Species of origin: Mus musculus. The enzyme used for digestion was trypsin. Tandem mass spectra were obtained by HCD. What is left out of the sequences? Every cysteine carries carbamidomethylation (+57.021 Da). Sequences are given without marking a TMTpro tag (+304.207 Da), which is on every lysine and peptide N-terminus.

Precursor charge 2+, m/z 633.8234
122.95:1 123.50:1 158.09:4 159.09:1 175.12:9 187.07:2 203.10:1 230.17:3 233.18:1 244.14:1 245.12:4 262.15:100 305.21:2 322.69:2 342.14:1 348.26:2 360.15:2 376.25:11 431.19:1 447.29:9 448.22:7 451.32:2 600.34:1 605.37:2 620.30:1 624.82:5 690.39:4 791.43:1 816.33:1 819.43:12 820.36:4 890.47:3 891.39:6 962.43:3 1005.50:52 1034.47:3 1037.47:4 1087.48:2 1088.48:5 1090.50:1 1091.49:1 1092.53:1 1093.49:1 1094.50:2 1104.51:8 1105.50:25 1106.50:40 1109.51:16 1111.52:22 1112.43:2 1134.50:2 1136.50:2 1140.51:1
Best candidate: AAWGEADSR - confident
Monoisotopic mass: 1265.6325 Da; Precursor mass error: -0.2 ppm; Matched intensity: 61%; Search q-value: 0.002; Protein: Adenylate cyclase type 5 (Adcy5, P84309); Position in protein: 30-38
Assignments: {"262.15": "y2", "1005.50": "b7", "819.43": "b5", "376.25": "b1", "447.29": "b2", "175.12": "y1", "448.22": "y4", "891.39": "y8", "624.82": "prec-H2O++", "820.36": "y7", "158.09": "y1-NH3", "245.12": "y2-NH3", "690.39": "b4", "890.47": "b6", "348.26": "a1", "605.37": "a3", "360.15": "y3-NH3", "187.07": "internal GE", "305.21": "tag ion", "791.43": "a5", "431.19": "y4-NH3", "244.14": "y2-H2O", "159.09": "Imm-W", "1092.53": "b8"}